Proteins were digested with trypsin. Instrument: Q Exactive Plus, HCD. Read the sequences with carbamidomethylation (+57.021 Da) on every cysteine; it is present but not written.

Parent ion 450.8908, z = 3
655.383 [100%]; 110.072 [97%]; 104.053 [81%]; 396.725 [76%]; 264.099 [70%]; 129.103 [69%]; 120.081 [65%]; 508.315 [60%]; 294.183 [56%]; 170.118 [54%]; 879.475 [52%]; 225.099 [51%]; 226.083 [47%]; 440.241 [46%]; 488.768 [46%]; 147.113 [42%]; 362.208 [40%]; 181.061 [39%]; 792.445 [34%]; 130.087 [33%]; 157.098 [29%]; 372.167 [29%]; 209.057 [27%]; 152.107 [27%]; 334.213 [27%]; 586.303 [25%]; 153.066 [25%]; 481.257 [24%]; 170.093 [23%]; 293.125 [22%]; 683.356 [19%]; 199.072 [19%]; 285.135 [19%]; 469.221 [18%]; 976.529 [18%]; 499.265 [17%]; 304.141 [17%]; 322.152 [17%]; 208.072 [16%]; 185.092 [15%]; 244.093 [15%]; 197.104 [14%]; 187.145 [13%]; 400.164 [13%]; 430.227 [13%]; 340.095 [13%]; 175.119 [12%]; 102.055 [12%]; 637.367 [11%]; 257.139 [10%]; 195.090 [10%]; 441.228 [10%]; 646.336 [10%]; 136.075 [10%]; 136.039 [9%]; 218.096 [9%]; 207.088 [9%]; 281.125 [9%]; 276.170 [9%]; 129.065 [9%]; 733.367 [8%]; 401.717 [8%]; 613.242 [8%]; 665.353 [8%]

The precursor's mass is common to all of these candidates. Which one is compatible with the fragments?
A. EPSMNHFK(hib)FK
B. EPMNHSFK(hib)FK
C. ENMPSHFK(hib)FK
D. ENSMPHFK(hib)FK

C. Matching the b and y ions to the spectrum gives 6 for A, 6 for B, 11 for C and 7 for D.

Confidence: 0.90
Marked peaks: {"y1": 147.113, "y2": 294.183, "y3": 508.315, "y4": 655.383, "y5": 792.445, "y5^2+": 396.725, "y6": 879.475, "y6^2+": 440.241, "y7": 976.529, "y7^2+": 488.768, "b2": 244.093, "y1-18": 129.103, "y1-17": 130.087, "y2-18": 276.170, "b2-18": 226.083, "a1": 102.055, "internal PS-28": 157.098, "internal PS": 185.092, "internal SH-28": 197.104, "internal SH-18": 207.088, "internal SH": 225.099, "internal HF-28": 257.139, "internal HF": 285.135, "internal PSH-18": 304.141, "internal PSH": 322.152, "internal FK(hib)-28": 334.213, "internal FK(hib)": 362.208, "internal SHF": 372.167, "internal PSHF": 469.221, "internal HFK(hib)": 499.265, "internal SHFK(hib)": 586.303, "internal HFK(hib)F": 646.336, "internal PSHFK(hib)": 683.356, "immonium M": 104.053, "immonium H": 110.072, "immonium F": 120.081}